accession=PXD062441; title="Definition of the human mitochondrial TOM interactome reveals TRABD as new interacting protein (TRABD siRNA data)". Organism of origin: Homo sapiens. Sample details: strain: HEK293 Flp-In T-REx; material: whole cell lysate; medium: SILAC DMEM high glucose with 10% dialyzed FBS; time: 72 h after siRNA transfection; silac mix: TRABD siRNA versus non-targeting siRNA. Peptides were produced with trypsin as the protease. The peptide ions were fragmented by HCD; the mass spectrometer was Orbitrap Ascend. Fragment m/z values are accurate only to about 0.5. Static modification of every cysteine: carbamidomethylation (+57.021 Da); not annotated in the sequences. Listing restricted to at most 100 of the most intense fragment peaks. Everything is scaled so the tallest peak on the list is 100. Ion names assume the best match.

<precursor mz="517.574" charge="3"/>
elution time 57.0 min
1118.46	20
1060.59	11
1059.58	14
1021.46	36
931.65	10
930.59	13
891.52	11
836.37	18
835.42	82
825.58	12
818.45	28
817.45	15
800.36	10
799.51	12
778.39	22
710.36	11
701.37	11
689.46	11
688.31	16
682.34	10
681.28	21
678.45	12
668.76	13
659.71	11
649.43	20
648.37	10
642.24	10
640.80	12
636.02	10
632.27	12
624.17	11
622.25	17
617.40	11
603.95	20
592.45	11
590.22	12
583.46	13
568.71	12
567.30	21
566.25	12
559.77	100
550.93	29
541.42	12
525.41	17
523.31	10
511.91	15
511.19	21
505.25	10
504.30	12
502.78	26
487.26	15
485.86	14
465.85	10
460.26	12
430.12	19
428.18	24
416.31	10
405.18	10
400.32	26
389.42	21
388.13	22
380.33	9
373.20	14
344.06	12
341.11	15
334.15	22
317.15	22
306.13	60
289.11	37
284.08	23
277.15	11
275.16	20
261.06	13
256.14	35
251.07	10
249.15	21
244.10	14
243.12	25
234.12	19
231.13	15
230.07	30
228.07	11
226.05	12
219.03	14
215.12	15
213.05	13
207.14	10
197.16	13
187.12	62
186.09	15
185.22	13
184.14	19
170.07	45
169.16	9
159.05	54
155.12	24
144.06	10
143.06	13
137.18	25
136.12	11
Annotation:
155.12: y1
430.12: y3
567.30: y4
681.28: y5
778.39: y6
835.42: y7
1021.46: y8
1118.46: y9
559.77: y9++
334.15: b2
137.18: y1-H2O
306.13: a2
159.05: imm W
682.34: y5 iso1
836.37: y7 iso1
Match: WFVPWGPNHCDK[Label:13C(6)15N(2)] [confident, 99%]
Modifications: a heavy SILAC label on K12; Elemental formula: C67[13C]6H95N17[15N]2O17S; Matched intensity: 28%; Bond coverage: 9 of 11; Protein match: Protein wntless homolog (WLS, Q5T9L3); Species: Homo sapiens; Neutral mass: 1549.700 Da; Stretches of unproven order: W1-F2, C10-D11